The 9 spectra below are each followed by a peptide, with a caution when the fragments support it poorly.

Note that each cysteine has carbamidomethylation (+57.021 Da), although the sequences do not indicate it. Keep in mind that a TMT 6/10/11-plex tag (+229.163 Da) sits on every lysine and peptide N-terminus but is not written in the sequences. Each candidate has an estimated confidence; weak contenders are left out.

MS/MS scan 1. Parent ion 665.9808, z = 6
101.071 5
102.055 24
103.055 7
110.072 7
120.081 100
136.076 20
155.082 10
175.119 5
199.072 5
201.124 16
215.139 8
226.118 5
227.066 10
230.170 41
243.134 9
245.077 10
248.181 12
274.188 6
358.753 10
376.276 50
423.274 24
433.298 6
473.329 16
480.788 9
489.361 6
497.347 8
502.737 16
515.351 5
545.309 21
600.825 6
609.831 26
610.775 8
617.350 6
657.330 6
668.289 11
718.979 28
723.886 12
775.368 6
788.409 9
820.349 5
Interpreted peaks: -
Suggested sequence: unknown

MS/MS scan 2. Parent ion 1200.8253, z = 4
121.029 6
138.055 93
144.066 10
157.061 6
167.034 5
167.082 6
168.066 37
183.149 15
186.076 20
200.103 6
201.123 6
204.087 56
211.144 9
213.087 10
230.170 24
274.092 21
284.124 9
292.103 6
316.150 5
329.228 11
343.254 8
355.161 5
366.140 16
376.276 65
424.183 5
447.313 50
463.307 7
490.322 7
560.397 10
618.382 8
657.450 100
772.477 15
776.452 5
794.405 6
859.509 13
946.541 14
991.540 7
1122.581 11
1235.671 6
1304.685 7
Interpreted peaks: -
Suggested sequence: none found

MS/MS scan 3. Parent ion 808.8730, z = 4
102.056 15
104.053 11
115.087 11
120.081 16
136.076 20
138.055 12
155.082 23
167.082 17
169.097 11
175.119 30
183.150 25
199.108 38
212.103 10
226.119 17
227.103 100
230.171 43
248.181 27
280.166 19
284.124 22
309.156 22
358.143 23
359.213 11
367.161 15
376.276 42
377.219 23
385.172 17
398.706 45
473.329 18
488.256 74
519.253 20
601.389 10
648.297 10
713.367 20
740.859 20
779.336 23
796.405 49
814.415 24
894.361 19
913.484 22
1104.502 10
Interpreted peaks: -
Suggested sequence: unidentified

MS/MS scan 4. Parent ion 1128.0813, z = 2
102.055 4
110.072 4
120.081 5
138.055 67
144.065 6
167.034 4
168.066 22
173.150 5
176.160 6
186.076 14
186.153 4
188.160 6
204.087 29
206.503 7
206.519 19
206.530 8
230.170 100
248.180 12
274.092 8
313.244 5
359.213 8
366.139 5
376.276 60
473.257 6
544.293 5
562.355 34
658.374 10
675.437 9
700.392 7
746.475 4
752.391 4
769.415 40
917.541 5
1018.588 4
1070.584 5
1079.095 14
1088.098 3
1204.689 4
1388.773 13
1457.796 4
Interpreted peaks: 376.276 y1, 562.355 y2, 675.437 y3, 746.475 y4, 917.541 y6, 1018.588 y7, 1204.689 y9, 1388.773 y11, 359.213 b1, 473.257 b2, 544.293 b3, 700.392 b4, 1457.796 y12-H3PO4, 769.415 b5-H3PO4, 1079.095 parent-H3PO4(2+), 102.055 E immonium, 230.170 cleaved tag
Suggested sequence: ENARS(ph)PSSVTGNALWK
Probability: 95%
Mass error: -1.4 ppm | Protein's organism: Homo sapiens

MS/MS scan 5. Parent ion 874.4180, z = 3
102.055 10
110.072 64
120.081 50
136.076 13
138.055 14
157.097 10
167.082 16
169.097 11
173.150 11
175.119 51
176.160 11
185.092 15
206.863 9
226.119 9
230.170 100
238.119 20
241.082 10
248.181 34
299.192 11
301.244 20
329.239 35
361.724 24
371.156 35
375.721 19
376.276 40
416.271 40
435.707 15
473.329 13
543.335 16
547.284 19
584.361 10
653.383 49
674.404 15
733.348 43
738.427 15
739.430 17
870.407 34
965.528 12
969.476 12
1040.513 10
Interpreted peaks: -
Suggested sequence: no confident match

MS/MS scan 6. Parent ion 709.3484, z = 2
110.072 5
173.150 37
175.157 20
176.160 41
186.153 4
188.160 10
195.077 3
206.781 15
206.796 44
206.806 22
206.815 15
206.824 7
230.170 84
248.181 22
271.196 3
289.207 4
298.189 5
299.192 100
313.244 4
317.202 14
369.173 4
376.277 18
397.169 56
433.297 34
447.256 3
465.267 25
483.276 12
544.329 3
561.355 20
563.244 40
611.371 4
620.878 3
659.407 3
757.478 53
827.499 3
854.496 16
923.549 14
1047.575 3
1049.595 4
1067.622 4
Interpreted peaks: 376.277 y1, 433.297 y2, 561.355 y3, 757.478 y5, 397.169 b1, 544.329 y3-NH3, 923.549 y7-H3PO4, 563.244 b3-H3PO4, 369.173 a1, 230.170 cleaved tag
Suggested sequence: S(ph)PS(ph)PVQGK
Probability: 99%
Mass error: +0.1 ppm | Protein's organism: Homo sapiens

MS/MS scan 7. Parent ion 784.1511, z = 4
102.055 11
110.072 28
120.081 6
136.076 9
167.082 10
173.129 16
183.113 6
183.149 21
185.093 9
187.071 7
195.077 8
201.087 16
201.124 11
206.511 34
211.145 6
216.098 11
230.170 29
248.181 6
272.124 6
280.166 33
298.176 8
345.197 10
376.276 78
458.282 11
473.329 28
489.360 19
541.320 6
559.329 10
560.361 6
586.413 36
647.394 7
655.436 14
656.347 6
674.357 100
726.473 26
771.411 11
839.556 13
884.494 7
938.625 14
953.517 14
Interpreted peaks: 376.276 y1, 489.360 y2, 586.413 y3, 345.197 b1, 458.282 b2, 559.329 b3, 674.357 b4, 771.411 b5, 884.494 b6, 655.436 y4-H3PO4, 726.473 y5-H3PO4, 839.556 y6-H3PO4, 938.625 y7-H3PO4, 541.320 b3-H2O, 656.347 b4-H2O, 953.517 b7-H2O, 173.129 LS-CO internal, 183.113 LS-H2O internal, 183.149 PL-CO internal, 187.071 EG internal, 201.124 LS internal, 211.145 PL internal, 216.098 NT internal, 280.166 PLS-H2O internal, 298.176 PLS internal, 102.055 E immonium, 110.072 H immonium, 230.170 cleaved tag
Suggested sequence: DITDPLSLNTCTDEGHVVLAS(ph)PLK
Probability: 99%
Mass error: -2.1 ppm | Protein's organism: Homo sapiens

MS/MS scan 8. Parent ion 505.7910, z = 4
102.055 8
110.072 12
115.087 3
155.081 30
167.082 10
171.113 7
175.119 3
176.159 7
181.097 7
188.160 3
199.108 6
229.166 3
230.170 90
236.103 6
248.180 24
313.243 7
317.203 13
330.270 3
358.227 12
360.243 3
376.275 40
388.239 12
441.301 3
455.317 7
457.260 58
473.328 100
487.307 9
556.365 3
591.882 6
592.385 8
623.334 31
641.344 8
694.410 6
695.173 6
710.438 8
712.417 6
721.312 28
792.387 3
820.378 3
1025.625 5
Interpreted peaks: 376.275 y1, 473.328 y2, 591.882 y7(2+), 317.203 b1, 388.239 b2, 455.317 y2-H2O, 457.260 b3-H3PO4, 641.344 b5-H3PO4, 721.312 b5-H2O, 820.378 b6-H2O, 360.243 a2, 155.081 PG internal, 171.113 PT-CO internal, 181.097 PT-H2O internal, 199.108 PT internal, 556.365 PTK internal, 710.438 PGPTK internal, 230.170 cleaved tag, 592.385 y7(2+) iso1
Suggested sequence: SAS(ph)PSVPGPTKPK
Probability: 98%
Mass error: -1.3 ppm | Protein's organism: Homo sapiens

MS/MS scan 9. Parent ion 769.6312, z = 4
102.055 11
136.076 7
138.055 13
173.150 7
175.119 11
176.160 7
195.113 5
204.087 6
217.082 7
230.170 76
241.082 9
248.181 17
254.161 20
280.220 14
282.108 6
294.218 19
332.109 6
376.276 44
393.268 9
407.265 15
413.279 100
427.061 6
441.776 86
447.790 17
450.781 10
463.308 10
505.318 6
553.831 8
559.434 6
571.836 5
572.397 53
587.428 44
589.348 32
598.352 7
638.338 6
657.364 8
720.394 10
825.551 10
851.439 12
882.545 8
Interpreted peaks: -
Suggested sequence: unknown

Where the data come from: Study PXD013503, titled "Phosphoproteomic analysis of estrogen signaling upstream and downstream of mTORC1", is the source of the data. The sample material stems from Homo sapiens. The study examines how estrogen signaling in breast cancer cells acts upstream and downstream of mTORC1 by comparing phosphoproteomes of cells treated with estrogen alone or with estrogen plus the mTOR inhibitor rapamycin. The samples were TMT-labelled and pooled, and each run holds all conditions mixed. Instrument of acquisition: Q Exactive.